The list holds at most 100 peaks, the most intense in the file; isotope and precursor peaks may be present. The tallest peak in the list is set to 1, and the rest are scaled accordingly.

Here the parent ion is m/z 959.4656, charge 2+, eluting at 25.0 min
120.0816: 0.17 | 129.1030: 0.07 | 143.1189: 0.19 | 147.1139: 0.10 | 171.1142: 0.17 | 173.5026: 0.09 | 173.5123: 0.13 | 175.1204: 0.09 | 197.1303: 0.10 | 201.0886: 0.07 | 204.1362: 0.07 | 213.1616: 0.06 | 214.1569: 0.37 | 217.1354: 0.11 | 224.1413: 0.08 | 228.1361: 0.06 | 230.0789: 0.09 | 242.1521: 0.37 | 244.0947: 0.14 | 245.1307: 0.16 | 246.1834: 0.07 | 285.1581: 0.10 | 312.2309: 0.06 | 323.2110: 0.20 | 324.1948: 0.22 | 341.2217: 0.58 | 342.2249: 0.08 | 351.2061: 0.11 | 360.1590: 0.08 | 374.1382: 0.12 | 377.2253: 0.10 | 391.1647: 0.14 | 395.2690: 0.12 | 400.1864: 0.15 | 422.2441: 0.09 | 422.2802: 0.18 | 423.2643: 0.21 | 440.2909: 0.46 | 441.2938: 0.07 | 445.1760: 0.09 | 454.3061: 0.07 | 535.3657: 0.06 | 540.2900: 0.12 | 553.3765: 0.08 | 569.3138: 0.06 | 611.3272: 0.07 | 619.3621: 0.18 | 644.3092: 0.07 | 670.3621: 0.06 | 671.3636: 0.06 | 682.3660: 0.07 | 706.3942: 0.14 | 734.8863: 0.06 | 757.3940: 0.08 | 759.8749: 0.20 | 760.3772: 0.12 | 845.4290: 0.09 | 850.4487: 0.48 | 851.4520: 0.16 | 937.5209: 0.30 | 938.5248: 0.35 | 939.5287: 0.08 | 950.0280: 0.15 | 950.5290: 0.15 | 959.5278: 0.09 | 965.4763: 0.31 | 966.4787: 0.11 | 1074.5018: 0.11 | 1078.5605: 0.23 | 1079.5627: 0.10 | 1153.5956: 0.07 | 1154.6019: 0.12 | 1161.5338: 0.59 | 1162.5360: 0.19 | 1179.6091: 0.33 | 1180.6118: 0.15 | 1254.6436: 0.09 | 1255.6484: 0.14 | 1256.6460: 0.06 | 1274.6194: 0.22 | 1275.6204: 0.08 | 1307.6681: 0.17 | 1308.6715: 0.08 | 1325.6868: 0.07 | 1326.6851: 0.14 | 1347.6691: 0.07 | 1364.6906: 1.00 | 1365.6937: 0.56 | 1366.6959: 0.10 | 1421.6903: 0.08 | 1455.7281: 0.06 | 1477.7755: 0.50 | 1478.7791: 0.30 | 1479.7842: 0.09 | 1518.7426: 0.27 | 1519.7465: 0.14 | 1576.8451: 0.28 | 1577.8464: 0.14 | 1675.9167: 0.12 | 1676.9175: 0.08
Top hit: AVNDPFISNDYAAYMVK
Match probability: 99%
Molecular formula: C87H128N20O27S
Monoisotopic mass: 1916.8978 Da
Explained intensity: 23%
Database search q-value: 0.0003
Protein: Glyceraldehyde-3-phosphate dehydrogenase 1 (TDH1, P00360)
Position in protein: 30-46
Protein's organism: Saccharomyces cerevisiae
Observed mass: 1916.917 Da
Cleavage: one end was not made by the enzyme
Residues the ladder does not order: A1-V2, N9-D10
Ion assignments: 120.0816 Imm-F | 129.1030 y1-18 | 143.1189 a2 | 147.1139 y1 | 171.1142 b2 | 246.1834 y2 | 285.1581 b3 | 360.1590 DPF internal | 377.2253 y3 | 400.1864 b4 | 540.2900 y4 | 611.3272 y5 | 644.3092 b6 | 682.3660 y6 | 757.3940 b7 | 759.8749 y13^2+ | 760.3772 y13^2+ isotope | 845.4290 y7 | 1074.5018 y9 | 1161.5338 y10 | 1162.5360 y10 isotope | 1274.6194 y11 | 1275.6204 y11 isotope | 1421.6903 y12 | 1518.7426 y13 | 1519.7465 y13 isotope

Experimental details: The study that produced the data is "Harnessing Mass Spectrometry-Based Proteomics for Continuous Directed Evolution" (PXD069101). Derived from Saccharomyces cerevisiae. The sample: method: nano C18 LC, Orbitrap Fusion DDA, label-free. Protease used: trypsin. The fragmentation method was HCD.